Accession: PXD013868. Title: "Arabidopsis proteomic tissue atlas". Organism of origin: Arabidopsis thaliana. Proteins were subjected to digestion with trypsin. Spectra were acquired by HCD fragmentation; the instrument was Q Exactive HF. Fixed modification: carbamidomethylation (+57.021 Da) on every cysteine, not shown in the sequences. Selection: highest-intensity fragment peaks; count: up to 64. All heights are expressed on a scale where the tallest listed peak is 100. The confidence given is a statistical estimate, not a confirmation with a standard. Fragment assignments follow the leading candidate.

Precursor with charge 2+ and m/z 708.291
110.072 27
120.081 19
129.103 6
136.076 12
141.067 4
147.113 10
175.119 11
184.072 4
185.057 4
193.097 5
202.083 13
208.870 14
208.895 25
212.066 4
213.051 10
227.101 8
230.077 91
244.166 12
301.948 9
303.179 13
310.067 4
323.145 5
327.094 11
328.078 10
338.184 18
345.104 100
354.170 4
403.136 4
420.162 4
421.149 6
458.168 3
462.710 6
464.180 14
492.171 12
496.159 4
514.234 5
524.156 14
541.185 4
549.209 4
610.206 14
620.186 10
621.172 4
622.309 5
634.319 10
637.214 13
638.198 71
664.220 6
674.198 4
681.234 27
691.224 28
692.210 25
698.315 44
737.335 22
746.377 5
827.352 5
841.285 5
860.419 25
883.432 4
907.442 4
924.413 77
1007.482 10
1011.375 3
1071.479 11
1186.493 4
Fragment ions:
y1 147.113
y4 514.234
y6 698.315
y7 827.352
y8 924.413
y8^2+ 462.710
y9 1071.479
b2 230.077
b3 345.104
b4 492.171
y1-H2O 129.103
y6-CH4SO 634.319
y8-CH4SO 860.419
y9-CH4SO 1007.482
b2-H2O 212.066
b2-NH3 213.051
b3-H2O 327.094
b3-NH3 328.078
a2 202.083
a4 464.180
int PE 227.101
imm. F 120.081
imm. Y 136.076
Possible sequences:
  NDDFPEPSGYM(ox)K | confident
Mods: oxidation on M11
Formula: C61H86N14O23S
Monoisotopic mass: 1414.5711 Da
Matched intensity: 53%
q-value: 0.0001
Stretches of unproven order: N1-D2, P7-S8, G9-M11